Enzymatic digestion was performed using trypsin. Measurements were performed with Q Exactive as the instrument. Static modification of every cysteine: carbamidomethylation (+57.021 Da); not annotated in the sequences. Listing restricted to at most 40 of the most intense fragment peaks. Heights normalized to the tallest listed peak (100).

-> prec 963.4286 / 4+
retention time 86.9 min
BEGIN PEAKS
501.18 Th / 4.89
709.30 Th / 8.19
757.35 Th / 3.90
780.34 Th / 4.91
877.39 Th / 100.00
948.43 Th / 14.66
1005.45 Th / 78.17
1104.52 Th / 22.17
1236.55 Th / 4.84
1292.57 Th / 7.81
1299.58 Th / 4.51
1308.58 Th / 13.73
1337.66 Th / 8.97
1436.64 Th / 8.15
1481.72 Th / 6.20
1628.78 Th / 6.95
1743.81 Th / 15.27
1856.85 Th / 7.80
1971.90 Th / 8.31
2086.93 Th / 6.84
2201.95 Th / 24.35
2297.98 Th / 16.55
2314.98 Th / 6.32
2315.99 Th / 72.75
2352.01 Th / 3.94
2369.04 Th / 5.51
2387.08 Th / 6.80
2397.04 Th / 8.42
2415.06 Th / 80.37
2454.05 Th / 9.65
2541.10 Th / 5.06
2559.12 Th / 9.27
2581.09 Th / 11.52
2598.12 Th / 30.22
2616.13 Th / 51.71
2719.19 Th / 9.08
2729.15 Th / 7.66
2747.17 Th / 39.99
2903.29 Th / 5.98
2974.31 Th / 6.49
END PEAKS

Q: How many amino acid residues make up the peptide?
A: It has 36 residues.

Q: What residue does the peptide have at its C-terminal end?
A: K = lysine.

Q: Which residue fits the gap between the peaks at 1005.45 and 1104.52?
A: The residue matching the gap of 99.07 is valine (V), residue mass 99.07.

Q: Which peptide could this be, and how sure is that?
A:
* VIDHYENPRNVGSFDNNDDNVGSGMVGAPACGDVMK - 99%

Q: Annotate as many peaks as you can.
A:
- 709.30: y(6)
- 780.34: y(7)
- 877.39: y(8)
- 948.43: y(9)
- 1005.45: y(10)
- 1104.52: y(11)
- 1292.57: y(13)
- 1436.64: y(15)
- 757.35: b(6)
- 1337.66: b(11)
- 1481.72: b(13)
- 1628.78: b(14)
- 1743.81: b(15)
- 1971.90: b(17)
- 2086.93: b(18)
- 2201.95: b(19)
- 2315.99: b(20)
- 2415.06: b(21)
- 1236.55: b(22)²⁺
- 2559.12: b(23)
- 2616.13: b(24)
- 1308.58: b(24)²⁺
- 2747.17: b(25)
- 2903.29: b(27)
- 2974.31: b(28)
- 2297.98: b(20)-H2O
- 2397.04: b(21)-H2O
- 2454.05: b(22)-H2O
- 2541.10: b(23)-H2O
- 2598.12: b(24)-H2O
- 1299.58: b(24)-H2O²⁺
- 2729.15: b(25)-H2O
- 2387.08: a(21)
- 2719.19: a(25)
- 501.18: int PACGD